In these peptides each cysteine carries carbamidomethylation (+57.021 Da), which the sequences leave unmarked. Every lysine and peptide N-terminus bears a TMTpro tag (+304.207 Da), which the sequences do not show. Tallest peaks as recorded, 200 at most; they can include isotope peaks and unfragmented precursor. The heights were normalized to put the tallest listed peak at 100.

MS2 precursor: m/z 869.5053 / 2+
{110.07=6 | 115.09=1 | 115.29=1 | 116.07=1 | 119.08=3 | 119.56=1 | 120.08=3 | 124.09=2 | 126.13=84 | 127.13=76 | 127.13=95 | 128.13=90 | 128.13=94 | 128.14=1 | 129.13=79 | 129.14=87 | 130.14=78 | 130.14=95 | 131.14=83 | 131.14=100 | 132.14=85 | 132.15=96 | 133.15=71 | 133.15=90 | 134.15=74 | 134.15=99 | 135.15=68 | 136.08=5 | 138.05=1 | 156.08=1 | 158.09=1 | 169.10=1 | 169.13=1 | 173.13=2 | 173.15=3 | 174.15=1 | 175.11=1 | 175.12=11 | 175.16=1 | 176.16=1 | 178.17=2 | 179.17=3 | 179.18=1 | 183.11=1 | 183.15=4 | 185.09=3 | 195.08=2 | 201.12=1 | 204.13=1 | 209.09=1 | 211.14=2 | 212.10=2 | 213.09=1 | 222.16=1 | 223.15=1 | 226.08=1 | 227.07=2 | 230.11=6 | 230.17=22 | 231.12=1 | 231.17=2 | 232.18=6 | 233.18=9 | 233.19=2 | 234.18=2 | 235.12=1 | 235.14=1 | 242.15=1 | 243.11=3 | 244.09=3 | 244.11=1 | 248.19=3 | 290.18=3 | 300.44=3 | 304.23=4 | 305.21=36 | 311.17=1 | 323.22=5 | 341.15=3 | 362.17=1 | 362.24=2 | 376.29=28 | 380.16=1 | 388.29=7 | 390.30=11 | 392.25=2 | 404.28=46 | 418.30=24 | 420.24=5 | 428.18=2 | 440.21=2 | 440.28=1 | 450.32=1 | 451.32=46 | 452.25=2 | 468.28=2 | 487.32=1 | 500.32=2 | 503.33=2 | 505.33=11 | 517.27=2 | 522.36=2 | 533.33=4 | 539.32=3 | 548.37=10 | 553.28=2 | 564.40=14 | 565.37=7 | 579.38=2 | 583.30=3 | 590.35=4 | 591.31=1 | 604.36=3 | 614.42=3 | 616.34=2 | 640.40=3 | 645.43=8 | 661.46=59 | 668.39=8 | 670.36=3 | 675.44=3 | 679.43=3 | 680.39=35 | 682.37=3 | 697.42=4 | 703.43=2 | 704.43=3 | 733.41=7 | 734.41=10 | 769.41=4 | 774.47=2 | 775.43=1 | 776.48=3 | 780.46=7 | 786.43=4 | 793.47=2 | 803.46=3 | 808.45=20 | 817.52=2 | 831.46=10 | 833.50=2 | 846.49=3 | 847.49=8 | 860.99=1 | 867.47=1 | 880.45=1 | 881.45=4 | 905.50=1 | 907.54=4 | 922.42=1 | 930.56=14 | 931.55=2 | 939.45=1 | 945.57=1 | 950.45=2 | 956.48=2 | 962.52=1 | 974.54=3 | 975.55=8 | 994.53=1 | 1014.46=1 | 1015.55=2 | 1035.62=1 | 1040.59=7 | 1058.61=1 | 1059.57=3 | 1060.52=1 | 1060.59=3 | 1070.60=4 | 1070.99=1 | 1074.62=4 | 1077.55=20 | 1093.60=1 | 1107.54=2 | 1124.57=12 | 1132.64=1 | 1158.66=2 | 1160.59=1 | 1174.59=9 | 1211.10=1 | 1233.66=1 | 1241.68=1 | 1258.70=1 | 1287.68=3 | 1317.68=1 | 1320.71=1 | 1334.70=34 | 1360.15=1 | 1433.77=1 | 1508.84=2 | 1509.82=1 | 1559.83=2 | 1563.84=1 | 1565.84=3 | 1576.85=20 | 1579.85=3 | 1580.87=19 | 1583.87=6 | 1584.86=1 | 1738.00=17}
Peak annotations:
120.08,imm. F
126.13,reporter ion
127.13,reporter ion
127.13,reporter ion
128.13,reporter ion
128.13,reporter ion
128.14,reporter ion
129.13,reporter ion
129.14,reporter ion
130.14,reporter ion
130.14,reporter ion
131.14,reporter ion
131.14,reporter ion
132.14,reporter ion
132.15,reporter ion
133.15,reporter ion
133.15,reporter ion
134.15,reporter ion
134.15,reporter ion
135.15,reporter ion
305.21,whole tag
341.15,int(DQP)
390.30,a1
418.30,b1
451.32,y1
564.40,y2
565.37,b2
661.46,y3
680.39,b3
776.48,y4
780.46,a4
808.45,b4
833.50,y5
860.99,precursor-NH3++
905.50,b5
930.56,y6
962.52,b6
1058.61,y7
1060.52,b7-NH3
1077.55,b7
1287.68,b9
1320.71,y9
1738.00,precursor
Peptide: LFDQPGDPLK
Conf.: firm
Mods: only the fixed ones
Elemental formula: C68[13C]14H130N14[15N]4O22
Calculated mass: 1736.9958 Da
Precursor mass error: +0.1 ppm
Species: Homo sapiens
Precursor neutral mass: 1736.996 Da

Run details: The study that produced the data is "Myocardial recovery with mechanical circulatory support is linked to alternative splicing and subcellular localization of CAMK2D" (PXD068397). The sample was taken from Homo sapiens. The proteins underwent trypsin digestion. MS used: Q Exactive HF-X. Fragment peaks have been charge-reduced to 1+ wherever their charge could be determined.